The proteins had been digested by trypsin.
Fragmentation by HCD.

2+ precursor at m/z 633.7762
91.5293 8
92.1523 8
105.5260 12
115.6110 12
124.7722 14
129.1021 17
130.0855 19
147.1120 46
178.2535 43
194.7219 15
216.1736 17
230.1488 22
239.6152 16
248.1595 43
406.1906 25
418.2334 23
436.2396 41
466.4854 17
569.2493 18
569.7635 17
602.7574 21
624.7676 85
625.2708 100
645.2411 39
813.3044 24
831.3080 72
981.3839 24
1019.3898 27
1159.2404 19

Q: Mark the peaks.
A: {"147.1120": "y1", "248.1595": "y2", "436.2396": "y4", "981.3839": "y9", "569.2493": "y10^2", "645.2411": "b5", "831.3080": "b7", "1019.3898": "b9", "129.1021": "y1-18", "130.0855": "y1-17", "230.1488": "y2-18", "418.2334": "y4-18", "813.3044": "b7-18", "624.7676": "prec-18^2", "625.2708": "prec-17^2"}

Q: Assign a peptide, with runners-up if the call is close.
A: ERDEDADSTTK
Posterior probability: 99%

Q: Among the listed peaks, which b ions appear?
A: b5, b7 and b9.

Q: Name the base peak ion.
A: The m/z 625.2708 peak is prec-17^2, meaning the whole peptide after loss of ammonia.

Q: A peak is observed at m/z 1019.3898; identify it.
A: At m/z 1019.3898: b9, corresponding to the first 9 residues (ERDEDADST), charge 1+.

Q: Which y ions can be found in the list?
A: y1, y2, y4, y9 and y10.